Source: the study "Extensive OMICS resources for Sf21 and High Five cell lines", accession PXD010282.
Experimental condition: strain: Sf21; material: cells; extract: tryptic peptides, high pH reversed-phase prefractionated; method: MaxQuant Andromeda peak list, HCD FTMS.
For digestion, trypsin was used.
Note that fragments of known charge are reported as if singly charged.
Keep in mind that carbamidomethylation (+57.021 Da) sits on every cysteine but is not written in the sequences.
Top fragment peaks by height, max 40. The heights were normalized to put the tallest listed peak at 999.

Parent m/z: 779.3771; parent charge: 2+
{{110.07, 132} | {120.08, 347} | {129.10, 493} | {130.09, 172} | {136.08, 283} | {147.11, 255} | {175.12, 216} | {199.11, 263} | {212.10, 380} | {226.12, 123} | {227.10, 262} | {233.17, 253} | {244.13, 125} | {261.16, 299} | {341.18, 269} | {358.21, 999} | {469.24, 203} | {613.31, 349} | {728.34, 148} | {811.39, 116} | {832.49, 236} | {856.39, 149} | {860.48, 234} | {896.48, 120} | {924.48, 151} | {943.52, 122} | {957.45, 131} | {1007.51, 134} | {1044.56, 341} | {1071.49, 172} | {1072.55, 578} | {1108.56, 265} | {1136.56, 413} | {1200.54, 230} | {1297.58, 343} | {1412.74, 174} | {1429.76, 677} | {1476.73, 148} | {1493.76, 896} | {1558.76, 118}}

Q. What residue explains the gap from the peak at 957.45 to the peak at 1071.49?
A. The gap equals 114.04 and corresponds to asparagine (N), which has a residue mass of 114.04.

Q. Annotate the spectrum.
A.
m/z 175.12: y1 +R
m/z 613.31: y5
m/z 728.34: y6 +D
m/z 856.39: y7 +Q
m/z 957.45: y8 +T
m/z 1071.49: y9 +N
m/z 1200.54: y10 +E
m/z 1297.58: y11 +P
m/z 261.16: b2 +FL
m/z 358.21: b3 +P
m/z 469.24: b4-H2O
m/z 233.17: a2
m/z 120.08: imm(F)
m/z 136.08: imm(Y)

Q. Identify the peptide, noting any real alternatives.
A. FLPENTQDGAFYR, 90%

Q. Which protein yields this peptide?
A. Serine/threonine-protein kinase TOR (SFRICE_000979, A0A2H1WT31, Spodoptera frugiperda), residues 1493 to 1505; the same sequence is also encoded elsewhere (other genes: 2).

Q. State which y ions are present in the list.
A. y1, y5, y6, y7, y8, y9, y10 and y11.